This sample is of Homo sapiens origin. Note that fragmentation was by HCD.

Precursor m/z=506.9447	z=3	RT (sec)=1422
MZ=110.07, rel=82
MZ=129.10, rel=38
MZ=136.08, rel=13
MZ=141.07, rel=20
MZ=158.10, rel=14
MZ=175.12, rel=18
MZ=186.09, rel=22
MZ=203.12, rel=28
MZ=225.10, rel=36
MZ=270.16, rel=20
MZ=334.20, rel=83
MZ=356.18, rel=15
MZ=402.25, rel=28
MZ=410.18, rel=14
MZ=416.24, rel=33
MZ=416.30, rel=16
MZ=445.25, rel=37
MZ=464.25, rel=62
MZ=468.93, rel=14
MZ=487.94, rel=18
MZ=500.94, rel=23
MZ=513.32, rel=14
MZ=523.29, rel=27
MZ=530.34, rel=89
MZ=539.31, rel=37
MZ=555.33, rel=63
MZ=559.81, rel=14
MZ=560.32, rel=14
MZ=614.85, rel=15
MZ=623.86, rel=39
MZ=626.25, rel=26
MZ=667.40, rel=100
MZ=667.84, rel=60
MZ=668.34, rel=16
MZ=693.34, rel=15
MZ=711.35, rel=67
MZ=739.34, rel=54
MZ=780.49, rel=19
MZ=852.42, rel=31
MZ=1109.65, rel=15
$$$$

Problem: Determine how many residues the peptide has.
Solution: Number of residues: 14.

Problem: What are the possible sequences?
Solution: GGASHSELIHNLRK
Est. probability: 99%

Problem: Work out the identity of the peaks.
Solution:
y3: 416.30
y4: 530.34
y5: 667.40
y5++: 334.20
y6: 780.49
y9: 1109.65
y9++: 555.33
y10++: 623.86
y11+++: 445.25
y12+++: 468.93
y13+++: 487.94
b3: 186.09
b5: 410.18
b7: 626.25
b8: 739.34
b9: 852.42
y1-H2O: 129.10
y10-H2O++: 614.85
precursor-H2O+++: 500.94
SH internal: 225.10
H immonium: 110.07